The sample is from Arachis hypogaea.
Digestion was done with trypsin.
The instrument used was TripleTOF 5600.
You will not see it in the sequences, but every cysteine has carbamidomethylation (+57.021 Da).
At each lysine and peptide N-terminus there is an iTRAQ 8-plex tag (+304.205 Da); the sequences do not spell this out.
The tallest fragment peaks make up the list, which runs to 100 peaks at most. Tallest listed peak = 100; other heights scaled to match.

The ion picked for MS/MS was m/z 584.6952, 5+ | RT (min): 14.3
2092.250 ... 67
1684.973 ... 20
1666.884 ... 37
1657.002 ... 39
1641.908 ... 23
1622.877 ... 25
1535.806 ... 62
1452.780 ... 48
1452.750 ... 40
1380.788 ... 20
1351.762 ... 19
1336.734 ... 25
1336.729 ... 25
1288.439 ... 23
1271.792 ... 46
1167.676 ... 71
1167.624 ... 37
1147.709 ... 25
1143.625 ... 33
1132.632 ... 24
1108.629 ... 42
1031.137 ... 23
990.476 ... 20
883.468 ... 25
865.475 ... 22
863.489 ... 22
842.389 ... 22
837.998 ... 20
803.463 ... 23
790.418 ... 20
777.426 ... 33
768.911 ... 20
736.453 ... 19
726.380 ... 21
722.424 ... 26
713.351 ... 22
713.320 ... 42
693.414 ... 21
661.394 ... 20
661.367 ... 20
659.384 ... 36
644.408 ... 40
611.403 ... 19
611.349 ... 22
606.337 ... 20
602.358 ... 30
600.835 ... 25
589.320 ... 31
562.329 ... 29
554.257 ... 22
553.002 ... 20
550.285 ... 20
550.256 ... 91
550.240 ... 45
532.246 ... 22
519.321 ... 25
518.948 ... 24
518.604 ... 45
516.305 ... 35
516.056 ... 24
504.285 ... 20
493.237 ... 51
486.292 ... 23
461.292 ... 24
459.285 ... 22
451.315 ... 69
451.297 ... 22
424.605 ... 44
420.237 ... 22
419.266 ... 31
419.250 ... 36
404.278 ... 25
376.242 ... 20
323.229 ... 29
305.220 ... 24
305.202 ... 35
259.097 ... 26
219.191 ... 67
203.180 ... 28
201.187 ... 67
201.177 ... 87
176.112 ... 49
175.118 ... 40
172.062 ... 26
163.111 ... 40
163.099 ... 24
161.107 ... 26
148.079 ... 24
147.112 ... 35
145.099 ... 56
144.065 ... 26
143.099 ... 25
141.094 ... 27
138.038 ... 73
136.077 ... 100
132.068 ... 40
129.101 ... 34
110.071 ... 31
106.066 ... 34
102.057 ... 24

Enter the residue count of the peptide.
It contains 22 residues.

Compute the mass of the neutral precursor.
It is 2918.440 Da, since (m/z − 1.00728) × 5 gives that value.

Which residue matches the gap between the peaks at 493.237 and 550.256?
The gap is 57.019, which matches glycine (G), residue mass 57.021.

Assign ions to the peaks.
175.12 (y1 +R) | 493.24 (y5) | 550.26 (y6 +G) | 713.32 (y7 +Y) | 842.39 (y8 +E) | 1143.63 (b4) | 600.84 (b5++ +G) | 1452.78 (b7 +HD) | 777.43 (b8++ +T) | 518.60 (b8+++) | 1666.88 (b9 +I) | 883.47 (b10++ +V) | 589.32 (b10+++) | 693.41 (b14+++) | 532.25 (y6-H2O) | 1535.81 (b8-H2O) | 768.91 (b8-NH3++) | 102.06 (immonium E) | 110.07 (immonium H) | 136.08 (immonium Y)

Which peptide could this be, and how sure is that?
YKNEGHDTIVLAGAEYGSGSSR (very strong)

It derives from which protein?
aconitate hydratase (Ahy_A08g039624, A0A445BWT0), residues 867 to 888 (other genes whose proteins hold it: 1).

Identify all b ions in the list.
b4, b5, b7, b8, b9, b10 and b14.

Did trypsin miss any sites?
1, after K2.